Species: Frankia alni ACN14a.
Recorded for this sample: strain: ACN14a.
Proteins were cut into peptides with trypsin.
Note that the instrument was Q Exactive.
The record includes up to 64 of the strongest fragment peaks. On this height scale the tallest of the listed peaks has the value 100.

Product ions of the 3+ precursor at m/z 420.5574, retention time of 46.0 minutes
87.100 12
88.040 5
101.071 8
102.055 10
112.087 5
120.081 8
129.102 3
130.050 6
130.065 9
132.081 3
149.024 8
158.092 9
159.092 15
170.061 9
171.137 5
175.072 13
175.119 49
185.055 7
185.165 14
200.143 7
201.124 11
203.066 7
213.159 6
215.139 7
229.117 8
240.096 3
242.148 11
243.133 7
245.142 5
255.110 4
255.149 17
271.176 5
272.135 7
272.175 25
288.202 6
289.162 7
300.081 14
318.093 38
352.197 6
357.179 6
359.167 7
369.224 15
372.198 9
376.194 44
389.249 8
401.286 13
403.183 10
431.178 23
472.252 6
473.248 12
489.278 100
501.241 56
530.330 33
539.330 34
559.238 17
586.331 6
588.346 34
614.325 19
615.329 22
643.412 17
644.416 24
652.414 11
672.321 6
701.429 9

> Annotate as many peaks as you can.
88.040 [a1] | 101.071 [immonium Q] | 112.087 [immonium R-NH3] | 158.092 [y1-NH3] | 175.072 [a2] | 175.119 [y1] | 185.055 [b2-H2O] | 185.165 [int. IV-CO] | 201.124 [int. IS] | 203.066 [b2] | 213.159 [int. IV] | 229.117 [int. DL] | 242.148 [int. LQ] | 245.142 [y4^2+] | 272.135 [y2-NH3] | 289.162 [y2] | 300.081 [b3-H2O] | 318.093 [b3] | 357.179 [int. DLQ] | 359.167 [y3-NH3] | 376.194 [y3] | 403.183 [a4] | 431.178 [b4] | 472.252 [y4-NH3] | 489.278 [y4] | 559.238 [b5] | 588.346 [y5] | 672.321 [b6] | 701.429 [y6]

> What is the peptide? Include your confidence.
DSDLQIVISNR
Conf.: secure
Probably mixed in: RTNELIELLR, 3+, precursor 419.58. Ions: 288.202 [y2] | 372.198 [b3] | 401.286 [y3] | 501.241 [b4] | 530.330 [y4] | 614.325 [b5] | 643.412 [y5]